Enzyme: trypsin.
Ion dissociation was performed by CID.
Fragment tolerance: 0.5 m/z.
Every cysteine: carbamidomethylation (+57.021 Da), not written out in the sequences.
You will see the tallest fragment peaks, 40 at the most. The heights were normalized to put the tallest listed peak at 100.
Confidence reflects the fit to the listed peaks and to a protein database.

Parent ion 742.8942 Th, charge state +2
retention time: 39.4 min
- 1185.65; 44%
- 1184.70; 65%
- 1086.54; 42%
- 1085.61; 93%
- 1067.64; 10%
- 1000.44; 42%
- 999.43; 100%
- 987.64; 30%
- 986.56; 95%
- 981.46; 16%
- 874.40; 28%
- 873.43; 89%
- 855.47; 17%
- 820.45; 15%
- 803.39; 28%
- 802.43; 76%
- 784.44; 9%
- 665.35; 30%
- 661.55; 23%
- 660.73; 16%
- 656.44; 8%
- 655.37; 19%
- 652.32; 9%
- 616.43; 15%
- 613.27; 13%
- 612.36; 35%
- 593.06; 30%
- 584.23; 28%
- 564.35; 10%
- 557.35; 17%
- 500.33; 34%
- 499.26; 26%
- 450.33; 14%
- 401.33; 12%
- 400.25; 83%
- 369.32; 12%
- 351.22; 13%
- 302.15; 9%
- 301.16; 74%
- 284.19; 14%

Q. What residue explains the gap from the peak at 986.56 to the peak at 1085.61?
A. The match is valine (V): gap 99.05, residue mass 99.07.

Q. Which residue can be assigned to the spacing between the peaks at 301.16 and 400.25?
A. With a residue mass of 99.07, valine (V) matches the gap of 99.09.

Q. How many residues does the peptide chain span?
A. 14 residues.

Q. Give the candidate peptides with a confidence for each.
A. YHVVLAHTSATSAK [0.99]

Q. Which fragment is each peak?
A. 301.16 = b2, 400.25 = b3, 401.33 = b3 13C, 499.26 = b4, 564.35 = y6, 593.06 = y12^2, 612.36 = b5, 613.27 = b5 13C, 655.37 = a6, 661.55 = y13^2, 665.35 = y7, 784.44 = y8-H2O, 802.43 = y8, 803.39 = y8 13C, 820.45 = b7, 855.47 = y9-H2O, 873.43 = y9, 874.40 = y9 13C, 986.56 = y10, 987.64 = y10 13C, 1067.64 = y11-H2O, 1085.61 = y11, 1086.54 = y11 13C, 1184.70 = y12, 1185.65 = y12 13C

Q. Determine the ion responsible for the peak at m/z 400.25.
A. The m/z 400.25 peak is b3, meaning the first 3 residues (YHV), charge 1+.

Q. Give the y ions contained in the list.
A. y6, y7, y8, y9, y10, y11, y12 and y13.

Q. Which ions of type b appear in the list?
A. b2, b3, b4, b5 and b7.